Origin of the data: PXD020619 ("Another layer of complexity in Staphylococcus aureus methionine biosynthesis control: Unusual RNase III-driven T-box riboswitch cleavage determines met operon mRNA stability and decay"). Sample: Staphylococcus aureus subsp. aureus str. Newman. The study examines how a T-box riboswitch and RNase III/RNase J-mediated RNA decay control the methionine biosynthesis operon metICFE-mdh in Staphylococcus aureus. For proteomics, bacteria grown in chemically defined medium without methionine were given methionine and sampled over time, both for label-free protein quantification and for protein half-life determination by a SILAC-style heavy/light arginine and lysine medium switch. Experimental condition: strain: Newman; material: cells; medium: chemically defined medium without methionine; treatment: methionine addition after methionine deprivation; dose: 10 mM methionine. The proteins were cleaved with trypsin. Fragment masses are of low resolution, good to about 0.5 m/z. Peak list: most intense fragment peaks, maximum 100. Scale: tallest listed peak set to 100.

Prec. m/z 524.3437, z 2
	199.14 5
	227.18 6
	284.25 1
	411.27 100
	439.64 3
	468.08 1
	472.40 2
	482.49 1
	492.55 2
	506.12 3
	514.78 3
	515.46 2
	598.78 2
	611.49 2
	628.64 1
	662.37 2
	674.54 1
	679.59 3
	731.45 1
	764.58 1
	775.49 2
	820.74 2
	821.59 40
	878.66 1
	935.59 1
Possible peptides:
1. IIPLEVVVR(+10.01), probability 99%
PTMs: a heavy SILAC label on R9
Elemental formula: C43[13C]6H88N8[15N]4O12
Error: +0.1 ppm
Explained intensity: 82%
Cleavages seen: 3 of 8
Species: Staphylococcus aureus
Order not shown by the fragments: P3-L4, E5-V7, V8-R9
Ions assigned: a2 at 199.14; b2 at 227.18; y2 at 284.25; y7²⁺ at 411.27; y5 at 611.49; b7 at 764.58; y7 at 821.59